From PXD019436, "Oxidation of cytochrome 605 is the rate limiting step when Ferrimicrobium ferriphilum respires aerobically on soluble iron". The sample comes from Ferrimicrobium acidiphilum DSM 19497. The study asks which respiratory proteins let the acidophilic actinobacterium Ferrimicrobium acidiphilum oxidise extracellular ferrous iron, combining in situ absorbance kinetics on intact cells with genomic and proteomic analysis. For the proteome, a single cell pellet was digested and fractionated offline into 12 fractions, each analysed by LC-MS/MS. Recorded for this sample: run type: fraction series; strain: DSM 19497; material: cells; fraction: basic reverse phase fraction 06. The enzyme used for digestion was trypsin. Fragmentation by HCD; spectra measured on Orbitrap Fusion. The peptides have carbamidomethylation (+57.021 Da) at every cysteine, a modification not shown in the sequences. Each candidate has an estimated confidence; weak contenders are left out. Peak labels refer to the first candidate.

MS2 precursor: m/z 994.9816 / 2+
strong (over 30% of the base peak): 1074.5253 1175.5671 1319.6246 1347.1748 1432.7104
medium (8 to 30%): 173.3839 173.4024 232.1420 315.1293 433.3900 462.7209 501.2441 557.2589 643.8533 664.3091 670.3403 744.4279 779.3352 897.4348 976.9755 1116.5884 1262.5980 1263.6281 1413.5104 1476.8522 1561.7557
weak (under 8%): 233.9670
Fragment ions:
- y2, 232.1420
- y5, 501.2441
- y6, 664.3091
- y7, 779.3352
- y10, 1074.5253
- y11, 1175.5671
- y12, 1262.5980
- y13, 1319.6246
- y14, 1432.7104
- y15, 1561.7557
- b3, 315.1293
- b5, 557.2589
- b6, 670.3403
- b9-18, 897.4348
Call: ANELQ[Deamidated]LGSTPVVDYGPN[Deamidated]GR
ID confidence: 0.98
Chemical formula: C85H133N23O32
Calculated monoisotopic mass: 1987.9487 Da
Bond coverage: 11 of 18
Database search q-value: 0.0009
Organism: Ferrimicrobium acidiphilum